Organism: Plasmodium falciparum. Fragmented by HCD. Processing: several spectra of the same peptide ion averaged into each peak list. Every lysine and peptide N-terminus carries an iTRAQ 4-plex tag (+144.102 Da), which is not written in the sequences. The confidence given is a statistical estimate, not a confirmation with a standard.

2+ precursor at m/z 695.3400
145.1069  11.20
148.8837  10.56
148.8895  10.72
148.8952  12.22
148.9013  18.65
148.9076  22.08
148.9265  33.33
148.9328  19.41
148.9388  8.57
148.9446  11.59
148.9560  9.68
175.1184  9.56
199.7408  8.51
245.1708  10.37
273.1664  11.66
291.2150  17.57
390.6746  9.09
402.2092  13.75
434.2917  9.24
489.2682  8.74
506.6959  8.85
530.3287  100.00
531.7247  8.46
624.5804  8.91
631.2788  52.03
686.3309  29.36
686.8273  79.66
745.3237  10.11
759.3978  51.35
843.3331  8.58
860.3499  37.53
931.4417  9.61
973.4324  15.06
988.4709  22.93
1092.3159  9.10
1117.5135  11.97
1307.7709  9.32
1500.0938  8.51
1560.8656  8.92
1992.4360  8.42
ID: QEGGDNDLIER (prob. 99%)
PTMs: only the fixed ones | Elemental formula: C53[13C]3H92N17[15N]O23 | Monoisotopic mass: 1388.6654 Da | Stretches of unproven order: G4-D5, I9-E10
Assigned peaks: whole tag = 145.11, y1 = 175.12, a1 = 245.17, b1 = 273.17, b2 = 402.21, y4 = 530.33, b5 = 631.28, precursor-18^2 = 686.33, precursor-17^2 = 686.83, b6 = 745.32, y6 = 759.40, b7 = 860.35, y8 = 931.44, b8 = 973.43, y9 = 988.47, y10 = 1117.51